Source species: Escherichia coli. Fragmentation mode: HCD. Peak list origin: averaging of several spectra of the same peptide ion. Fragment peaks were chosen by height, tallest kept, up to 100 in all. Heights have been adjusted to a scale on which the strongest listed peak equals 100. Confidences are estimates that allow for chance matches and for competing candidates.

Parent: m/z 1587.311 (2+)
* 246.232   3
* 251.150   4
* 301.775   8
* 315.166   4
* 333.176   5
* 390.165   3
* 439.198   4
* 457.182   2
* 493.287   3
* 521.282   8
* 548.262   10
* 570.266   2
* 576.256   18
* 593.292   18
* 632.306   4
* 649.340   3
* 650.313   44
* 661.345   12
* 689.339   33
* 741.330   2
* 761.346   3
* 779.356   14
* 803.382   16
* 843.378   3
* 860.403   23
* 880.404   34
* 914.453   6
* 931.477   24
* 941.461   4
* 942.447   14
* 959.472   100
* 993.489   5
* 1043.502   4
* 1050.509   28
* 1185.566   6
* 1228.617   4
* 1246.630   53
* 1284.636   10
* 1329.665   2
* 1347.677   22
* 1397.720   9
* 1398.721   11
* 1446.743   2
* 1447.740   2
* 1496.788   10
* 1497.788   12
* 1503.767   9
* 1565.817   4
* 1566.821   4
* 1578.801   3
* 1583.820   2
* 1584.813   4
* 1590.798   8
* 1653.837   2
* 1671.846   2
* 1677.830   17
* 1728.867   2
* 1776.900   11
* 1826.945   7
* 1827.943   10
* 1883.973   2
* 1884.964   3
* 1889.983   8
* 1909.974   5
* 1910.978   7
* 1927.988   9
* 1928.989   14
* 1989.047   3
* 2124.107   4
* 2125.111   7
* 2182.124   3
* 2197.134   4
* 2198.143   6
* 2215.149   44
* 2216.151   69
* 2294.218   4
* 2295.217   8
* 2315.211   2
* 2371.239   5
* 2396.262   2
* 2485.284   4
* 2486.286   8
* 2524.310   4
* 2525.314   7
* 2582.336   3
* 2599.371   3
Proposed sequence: FYQHLNGVPEVIVSSGVTPVGITEGPYEGK, 0.99
Modified residues: none
Chemical formula: C145H221N35O45
Monoisotopic mass: 3172.6081 Da
Explained intensity: 93%
Bond coverage: 22 of 29
Interpreted peaks: 251.150 -> int HL, 315.166 -> y3-H2O, 333.176 -> y3, 390.165 -> int PYE, 439.198 -> b3, 548.262 -> a4, 576.256 -> b4, 593.292 -> y5, 632.306 -> y6-H2O, 650.313 -> y6, 661.345 -> a5, 689.339 -> b5, 761.346 -> y7-H2O, 779.356 -> y7, 803.382 -> b6, 843.378 -> b7-NH3, 860.403 -> b7, 880.404 -> y8, 931.477 -> a8, 941.461 -> b8-H2O, 942.447 -> b8-NH3, 959.472 -> b8, 993.489 -> y9, 1050.509 -> y10, 1185.566 -> b10, 1228.617 -> y12-H2O, 1246.630 -> y12, 1284.636 -> b11, 1329.665 -> y13-H2O, 1347.677 -> y13, 1397.720 -> b12, 1398.721 -> b12+i, 1446.743 -> y14, 1447.740 -> y14+i, 1496.788 -> b13, 1497.788 -> b13+i, 1503.767 -> y15, 1565.817 -> b14-H2O, 1566.821 -> b14-H2O+i, 1578.801 -> parent-NH3^2, 1583.820 -> b14, 1584.813 -> b14+i, 1590.798 -> y16, 1653.837 -> b15-NH3, 1677.830 -> y17, 1776.900 -> y18, 1826.945 -> b17, 1827.943 -> b17+i, 1889.983 -> y19, 1909.974 -> b18-H2O, 1910.978 -> b18-NH3, 1927.988 -> b18, 1928.989 -> b18+i, 1989.047 -> y20, 2124.107 -> b20, 2125.111 -> b20+i, 2197.134 -> y22-H2O, 2198.143 -> y22-H2O+i, 2215.149 -> y22, 2216.151 -> y22+i, 2294.218 -> b22, 2295.217 -> b22+i, 2371.239 -> y24, 2485.284 -> y25, 2486.286 -> y25+i, 2524.310 -> b24, 2525.314 -> b24+i